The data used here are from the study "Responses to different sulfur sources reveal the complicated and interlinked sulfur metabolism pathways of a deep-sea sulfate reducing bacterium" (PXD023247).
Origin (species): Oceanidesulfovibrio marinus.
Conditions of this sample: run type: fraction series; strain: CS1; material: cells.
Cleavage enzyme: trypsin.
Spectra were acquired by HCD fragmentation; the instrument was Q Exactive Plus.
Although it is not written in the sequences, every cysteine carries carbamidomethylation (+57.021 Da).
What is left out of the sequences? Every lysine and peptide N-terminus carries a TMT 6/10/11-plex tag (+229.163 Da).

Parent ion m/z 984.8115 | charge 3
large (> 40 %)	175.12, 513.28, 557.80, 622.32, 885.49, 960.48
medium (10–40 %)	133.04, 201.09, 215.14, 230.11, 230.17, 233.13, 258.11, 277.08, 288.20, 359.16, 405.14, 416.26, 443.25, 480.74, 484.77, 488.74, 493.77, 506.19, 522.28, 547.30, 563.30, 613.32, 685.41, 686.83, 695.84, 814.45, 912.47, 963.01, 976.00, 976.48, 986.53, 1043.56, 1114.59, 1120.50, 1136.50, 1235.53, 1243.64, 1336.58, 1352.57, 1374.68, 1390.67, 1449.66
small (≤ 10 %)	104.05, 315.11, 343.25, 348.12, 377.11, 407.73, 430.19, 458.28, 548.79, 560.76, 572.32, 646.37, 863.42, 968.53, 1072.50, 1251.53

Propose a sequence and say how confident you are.
LDNIEATGAEM(ox)IITDCPGCVMQIR (prob. 0.99)

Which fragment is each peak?
960.48 = y8, 175.12 = y1, 885.49 = b6, 814.45 = b5, 1336.58 = y11, 986.53 = b7, 1120.50 = y9, 1243.64 = b10, 1114.59 = b9, 416.26 = y3, 277.08 = internal EM(ox), 547.30 = y4, 685.41 = b4, 288.20 = y2, 230.11 = internal ATG, 1043.56 = b8, 1235.53 = y10, 258.11 = internal GAE, 405.14 = internal GAEM(ox), 359.16 = internal EATG, 201.09 = internal EA, 1449.66 = y12, 133.04 = C(cam) immonium, 480.74 = y8 2+, 443.25 = internal IITD, 1390.67 = b11, 230.17 = cleaved tag, 215.14 = internal IT, 315.11 = internal CPG, 348.12 = internal AEM(ox), 458.28 = b2, 646.37 = y5, 560.76 = y9 2+, 104.05 = M immonium, 377.11 = internal TDC, 343.25 = b1, 863.42 = y7, 968.53 = b7-H2O, 572.32 = b3

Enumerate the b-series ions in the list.
b1, b2, b3, b4, b5, b6, b7, b8, b9, b10 and b11.

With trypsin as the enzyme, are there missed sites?
None present.